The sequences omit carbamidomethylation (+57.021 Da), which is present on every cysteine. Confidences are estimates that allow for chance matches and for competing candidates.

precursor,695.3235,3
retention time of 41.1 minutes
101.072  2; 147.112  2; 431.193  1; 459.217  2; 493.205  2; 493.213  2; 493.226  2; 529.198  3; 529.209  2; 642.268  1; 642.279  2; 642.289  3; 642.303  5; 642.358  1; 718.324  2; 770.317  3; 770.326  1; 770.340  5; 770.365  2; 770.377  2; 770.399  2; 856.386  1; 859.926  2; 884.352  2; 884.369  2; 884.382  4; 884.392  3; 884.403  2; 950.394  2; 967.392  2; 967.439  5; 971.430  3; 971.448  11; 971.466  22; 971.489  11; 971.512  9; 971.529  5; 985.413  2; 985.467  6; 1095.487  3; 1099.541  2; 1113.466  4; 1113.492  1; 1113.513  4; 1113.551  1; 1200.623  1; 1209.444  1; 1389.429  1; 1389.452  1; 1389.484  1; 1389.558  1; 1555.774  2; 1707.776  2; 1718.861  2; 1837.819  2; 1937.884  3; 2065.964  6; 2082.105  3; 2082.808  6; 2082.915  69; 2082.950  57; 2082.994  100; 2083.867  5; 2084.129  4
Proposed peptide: (ac)-ADHYLQNTQPMTHQMVK - probable, 90%
Modified residues: acetylation on the N-terminus
Molecular formula: C89H138N26O28S2
Precursor mass error: -6.2 ppm
Matched intensity: 12%
Cleavages seen: 9 of 16
Neutral mass: 2082.949 Da
Ion assignments: y1 (147.112) | y8 (971.489) | y9 (1099.541) | y13 (1555.774) | y14 (1718.861) | y14²⁺ (859.926) | b4 (529.209) | b5 (642.289) | b6 (770.340) | b7 (884.392) | b8²⁺ (493.226) | b9 (1113.492) | b14 (1707.776) | b16 (1937.884) | b8-H2O (967.439) | b9-H2O (1095.487) | imm. Q (101.072)

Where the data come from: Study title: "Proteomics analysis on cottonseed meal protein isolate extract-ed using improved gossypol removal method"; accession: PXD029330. The sample originates from Gossypium hirsutum. The study developed an alkaline extraction with an acidified ethanol gossypol-removal step to make a cottonseed meal protein isolate fit for human food. Label-free shotgun proteomics compared the isolate before and after gossypol removal, with three biological replicates each. Digestibility fractions from an in vitro pepsin and trypsin/chymotrypsin assay were also profiled. Peptides were generated by digestion with trypsin. MS/MS acquired on TripleTOF 6600.